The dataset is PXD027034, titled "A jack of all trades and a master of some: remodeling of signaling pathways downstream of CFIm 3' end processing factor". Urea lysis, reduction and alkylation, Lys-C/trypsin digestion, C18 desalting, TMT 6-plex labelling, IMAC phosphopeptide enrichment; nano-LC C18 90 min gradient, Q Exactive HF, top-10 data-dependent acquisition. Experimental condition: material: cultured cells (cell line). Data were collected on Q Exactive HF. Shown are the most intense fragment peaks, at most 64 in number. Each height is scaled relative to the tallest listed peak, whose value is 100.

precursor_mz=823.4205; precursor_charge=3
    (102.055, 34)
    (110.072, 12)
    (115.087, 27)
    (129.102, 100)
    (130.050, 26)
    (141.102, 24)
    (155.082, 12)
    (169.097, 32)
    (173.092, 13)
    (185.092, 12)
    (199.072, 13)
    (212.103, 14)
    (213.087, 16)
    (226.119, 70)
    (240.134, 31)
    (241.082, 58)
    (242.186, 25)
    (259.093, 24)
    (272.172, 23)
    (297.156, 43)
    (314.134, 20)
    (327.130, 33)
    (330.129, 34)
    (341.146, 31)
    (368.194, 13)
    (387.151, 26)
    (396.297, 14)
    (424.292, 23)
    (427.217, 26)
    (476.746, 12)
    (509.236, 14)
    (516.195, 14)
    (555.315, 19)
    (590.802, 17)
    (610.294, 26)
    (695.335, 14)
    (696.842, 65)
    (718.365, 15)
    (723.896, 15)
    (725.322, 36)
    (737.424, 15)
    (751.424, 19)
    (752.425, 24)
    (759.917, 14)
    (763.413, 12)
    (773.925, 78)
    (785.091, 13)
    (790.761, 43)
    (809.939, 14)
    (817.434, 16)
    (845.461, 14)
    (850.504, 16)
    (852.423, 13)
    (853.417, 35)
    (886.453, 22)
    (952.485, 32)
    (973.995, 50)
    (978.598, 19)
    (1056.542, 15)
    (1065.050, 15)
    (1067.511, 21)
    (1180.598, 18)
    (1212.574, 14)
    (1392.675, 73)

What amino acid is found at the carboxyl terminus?
Arginine [R].

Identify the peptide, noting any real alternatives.
KLS[+79.9663]LPTDLKPDLDVKDNSFSR, 0.98

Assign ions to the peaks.
b2	242.186
int(PTD)	314.134
b4-H3PO4	424.292
y7++	427.217
y8++	476.746
int(PTDLK)	555.315
y10++	590.802
y5	610.294
y12++	696.842
y6	725.322
b7-H3PO4	737.424
precursor-H3PO4+++	790.761
y14++	817.434
b8-H3PO4	850.504
y7	853.417
y8	952.485
y17++	973.995
b9-H3PO4	978.598
y19-H3PO4++	1065.050
y9	1067.511
y10	1180.598
y12	1392.675

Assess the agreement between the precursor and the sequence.
The m/z should be 823.4193 in theory, so the error is +1.5 ppm.

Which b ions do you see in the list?
b2.

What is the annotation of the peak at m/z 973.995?
The signal at m/z 973.995 corresponds to y17++, namely the last 17 residues (PTDLKPDLDVKDNSFSR), charge 2+.